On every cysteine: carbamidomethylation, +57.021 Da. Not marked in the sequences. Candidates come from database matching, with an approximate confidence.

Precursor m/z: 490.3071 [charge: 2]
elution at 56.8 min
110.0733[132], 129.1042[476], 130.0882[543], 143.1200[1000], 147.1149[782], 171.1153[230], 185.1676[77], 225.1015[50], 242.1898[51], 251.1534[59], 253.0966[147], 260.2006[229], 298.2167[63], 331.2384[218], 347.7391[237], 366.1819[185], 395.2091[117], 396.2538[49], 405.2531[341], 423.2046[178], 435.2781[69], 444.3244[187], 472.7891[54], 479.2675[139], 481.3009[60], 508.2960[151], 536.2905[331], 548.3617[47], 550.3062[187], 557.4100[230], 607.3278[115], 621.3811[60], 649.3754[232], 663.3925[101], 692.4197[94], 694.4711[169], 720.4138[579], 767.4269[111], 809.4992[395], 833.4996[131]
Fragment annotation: 147.1149 y(1); 260.2006 y(2); 331.2384 y(3); 444.3244 y(4); 557.4100 y(5); 694.4711 y(6); 347.7391 y(6)^2; 809.4992 y(7); 405.2531 y(7)^2; 171.1153 b(2); 423.2046 b(4); 536.2905 b(5); 649.3754 b(6); 720.4138 b(7); 833.4996 b(8); 129.1042 y(1)-H2O; 130.0882 y(1)-NH3; 242.1898 y(2)-H2O; 143.1200 a(2); 395.2091 a(4); 508.2960 a(5); 621.3811 a(6); 692.4197 a(7); 481.3009 prec-H2O^2; 225.1015 int(DH-CO); 251.1534 int(HL); 253.0966 int(DH); 298.2167 int(LIA); 366.1819 int(IDH); 435.2781 int(HLIA); 479.2675 int(IDHL); 110.0733 imm(H)
Proposed peptide: GIDHLIALK - 0.99
PTMs: none
Precursor error: +13.7 ppm
Cleavages seen: 7 of 8
Measured neutral mass: 978.600 Da
Termini: one end was not made by the enzyme
Stretches of unproven order: G1-I2

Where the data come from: Recorded for this sample: material: bacterial cells; medium: meat simulation medium; time: exponential growth phase. The sample was digested using trypsin. Spectra from Q Exactive HF-X, fragmentation method HCD.